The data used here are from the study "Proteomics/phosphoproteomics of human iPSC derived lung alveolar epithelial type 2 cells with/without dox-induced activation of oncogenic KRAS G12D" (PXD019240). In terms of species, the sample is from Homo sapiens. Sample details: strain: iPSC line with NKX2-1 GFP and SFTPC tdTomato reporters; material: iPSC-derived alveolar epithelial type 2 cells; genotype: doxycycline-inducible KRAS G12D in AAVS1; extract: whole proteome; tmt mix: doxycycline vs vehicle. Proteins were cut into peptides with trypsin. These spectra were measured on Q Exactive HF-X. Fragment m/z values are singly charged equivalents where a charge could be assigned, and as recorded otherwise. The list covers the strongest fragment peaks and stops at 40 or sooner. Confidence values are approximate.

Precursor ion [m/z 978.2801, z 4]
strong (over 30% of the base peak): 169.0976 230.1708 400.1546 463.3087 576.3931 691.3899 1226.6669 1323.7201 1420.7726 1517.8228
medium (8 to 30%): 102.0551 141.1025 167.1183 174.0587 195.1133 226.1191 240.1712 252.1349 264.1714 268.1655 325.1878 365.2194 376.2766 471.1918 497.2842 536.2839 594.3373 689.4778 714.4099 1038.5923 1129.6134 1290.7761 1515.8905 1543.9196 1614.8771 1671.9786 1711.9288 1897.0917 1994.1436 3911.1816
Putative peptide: [+42.0106]-MEPAVGGPGPLIVNNK[+229.1629]QPQPPPPPPPAAAQPPPGAPR
Reliability: 0.90
Modifications: acetylation on the N-terminus and a TMT 6/10/11-plex tag on K16 | Molecular formula: C175[13C]4H282N47[15N]O48S | Mass error: -0.3 ppm | Bond coverage: 13 of 36 | From protein: Striatin-interacting protein 1 (STRIP1, Q5VSL9) | Neutral mass: 3909.091 Da
What each peak is:
y5	497.2842
y6	594.3373
y7	691.3899
y12	1129.6134
y13	1226.6669
y14	1323.7201
y15	1420.7726
y16	1517.8228
y17	1614.8771
y18	1711.9288
b1	174.0587
b3	400.1546
b4	471.1918
internal PA-CO	141.1025
internal PP-CO	167.1183
internal PA	169.0976
internal PP	195.1133
internal QP	226.1191
internal PGP	252.1349
internal PAV	268.1655
internal PAVG	325.1878
internal PGPL	365.2194
internal PPAAAQ	536.2839
internal NNK[+229.1629]Q	714.4099
Imm-E	102.0551
whole tag	230.1708